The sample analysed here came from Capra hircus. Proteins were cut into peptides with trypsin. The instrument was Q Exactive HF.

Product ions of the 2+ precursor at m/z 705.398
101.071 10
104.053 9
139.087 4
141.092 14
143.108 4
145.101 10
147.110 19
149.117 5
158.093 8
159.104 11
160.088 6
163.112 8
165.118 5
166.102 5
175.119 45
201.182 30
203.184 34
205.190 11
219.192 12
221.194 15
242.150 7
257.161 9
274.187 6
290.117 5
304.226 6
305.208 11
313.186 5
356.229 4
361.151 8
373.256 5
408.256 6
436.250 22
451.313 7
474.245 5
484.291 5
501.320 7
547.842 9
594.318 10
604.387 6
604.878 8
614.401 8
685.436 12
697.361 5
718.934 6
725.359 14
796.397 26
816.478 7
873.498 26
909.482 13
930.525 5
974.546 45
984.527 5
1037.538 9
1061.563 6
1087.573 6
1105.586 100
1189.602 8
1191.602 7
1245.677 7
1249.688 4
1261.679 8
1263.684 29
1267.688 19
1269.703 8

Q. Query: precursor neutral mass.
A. The value is 1408.781 Da, the product of (m/z − 1.00728) and 2.

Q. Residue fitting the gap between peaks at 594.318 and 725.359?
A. It works out to 131.041, which fits methionine (M) (residue mass 131.040).

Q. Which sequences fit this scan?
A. (itraq8)-MTGMALQVVR
Confidence: 0.99

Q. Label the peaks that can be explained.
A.
101.071 → Imm-Q
104.053 → Imm-M
158.093 → y1-17
175.119 → y1
257.161 → y2-17
274.187 → y2
290.117 → int(TGM)
313.186 → int(ALQ)
356.229 → y3-17
361.151 → int(TGMA)
373.256 → y3
408.256 → a1
436.250 → b1
484.291 → y4-17
501.320 → y4
594.318 → b3
614.401 → y5
685.436 → y6
725.359 → b4
796.397 → b5
816.478 → y7
873.498 → y8
909.482 → b6
974.546 → y9
1037.538 → b7

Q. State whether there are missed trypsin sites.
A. No missed cleavages.

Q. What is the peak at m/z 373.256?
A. That's y3 at m/z 373.256, in other words the last 3 residues (VVR), charge 1+.

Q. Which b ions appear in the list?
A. b1, b3, b4, b5, b6 and b7.